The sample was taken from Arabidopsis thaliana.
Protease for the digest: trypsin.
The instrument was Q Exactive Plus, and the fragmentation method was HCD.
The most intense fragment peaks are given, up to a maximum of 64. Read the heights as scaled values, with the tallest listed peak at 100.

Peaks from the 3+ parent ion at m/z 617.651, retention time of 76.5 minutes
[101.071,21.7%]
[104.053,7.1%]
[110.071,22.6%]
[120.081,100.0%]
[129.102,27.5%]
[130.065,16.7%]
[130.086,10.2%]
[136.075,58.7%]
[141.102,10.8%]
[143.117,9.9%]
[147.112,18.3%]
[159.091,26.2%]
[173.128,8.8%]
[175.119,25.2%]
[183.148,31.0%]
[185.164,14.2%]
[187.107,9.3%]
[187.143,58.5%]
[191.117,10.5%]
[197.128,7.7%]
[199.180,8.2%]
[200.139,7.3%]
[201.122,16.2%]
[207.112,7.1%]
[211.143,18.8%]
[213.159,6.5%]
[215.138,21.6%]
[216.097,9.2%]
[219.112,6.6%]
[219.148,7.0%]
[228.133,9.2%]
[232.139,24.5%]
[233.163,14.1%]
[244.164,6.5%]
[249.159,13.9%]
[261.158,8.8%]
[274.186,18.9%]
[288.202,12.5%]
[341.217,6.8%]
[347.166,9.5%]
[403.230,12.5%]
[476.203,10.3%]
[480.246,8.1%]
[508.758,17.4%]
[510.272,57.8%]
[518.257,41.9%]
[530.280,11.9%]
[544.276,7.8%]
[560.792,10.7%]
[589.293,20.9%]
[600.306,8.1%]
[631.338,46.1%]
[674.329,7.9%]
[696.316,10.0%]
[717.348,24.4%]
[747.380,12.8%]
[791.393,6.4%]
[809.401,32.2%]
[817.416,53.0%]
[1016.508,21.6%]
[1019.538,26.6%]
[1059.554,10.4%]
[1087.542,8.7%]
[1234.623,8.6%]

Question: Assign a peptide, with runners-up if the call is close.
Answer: QSFLNTTK[+114.0429]WIDEVR
Reliability: 0.99

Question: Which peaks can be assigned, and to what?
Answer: imm(F) = 120.08, y6 = 817.42, y5 = 631.34, y4 = 518.26, imm(W) = 159.09, y1 = 175.12, a1 = 101.07, b8-H2O = 1016.51, y2 = 274.19, b8-H2O++ = 508.76, y3 = 403.23, y7++ = 530.28, y7 = 1059.55, b2 = 216.10

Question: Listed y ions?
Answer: y1, y2, y3, y4, y5, y6 and y7.

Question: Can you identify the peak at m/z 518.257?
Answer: m/z 518.257 is identified as y4, representing the last 4 residues (DEVR), charge 1+.

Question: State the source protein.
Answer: Ras-related protein RABH1b (RABH1B, O80501), residues 95 to 108.